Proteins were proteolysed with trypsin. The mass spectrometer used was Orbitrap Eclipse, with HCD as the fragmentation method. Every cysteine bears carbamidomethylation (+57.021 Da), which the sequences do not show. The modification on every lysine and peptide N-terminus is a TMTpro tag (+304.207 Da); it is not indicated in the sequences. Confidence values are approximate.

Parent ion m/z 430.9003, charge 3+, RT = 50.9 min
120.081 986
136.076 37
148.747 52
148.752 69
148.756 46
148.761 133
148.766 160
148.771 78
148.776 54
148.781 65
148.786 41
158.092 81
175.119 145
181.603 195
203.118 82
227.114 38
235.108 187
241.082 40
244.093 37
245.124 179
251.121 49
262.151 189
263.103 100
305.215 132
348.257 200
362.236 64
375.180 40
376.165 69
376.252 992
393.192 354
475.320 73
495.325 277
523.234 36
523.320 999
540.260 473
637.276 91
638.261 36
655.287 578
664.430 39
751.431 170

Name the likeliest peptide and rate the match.
AFIDFMSR (confident)

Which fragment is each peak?
immonium F	120.081
y1-NH3+	158.092
y1+	175.119
internal DF-CO	235.108
y2-NH3+	245.124
y2+	262.151
internal DF	263.103
intact tag	305.215
a1+	348.257
y3-H2O+	375.180
y3-NH3+	376.165
b1+	376.252
y3+	393.192
a2+	495.325
y4-NH3+	523.234
b2+	523.320
y4+	540.260
y5-H2O+	637.276
y5-NH3+	638.261
y5+	655.287
b4+	751.431

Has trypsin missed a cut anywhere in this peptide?
Zero missed sites.

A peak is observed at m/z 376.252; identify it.
The annotation at m/z 376.252 is b1+, which stands for the first residue (A), charge 1+.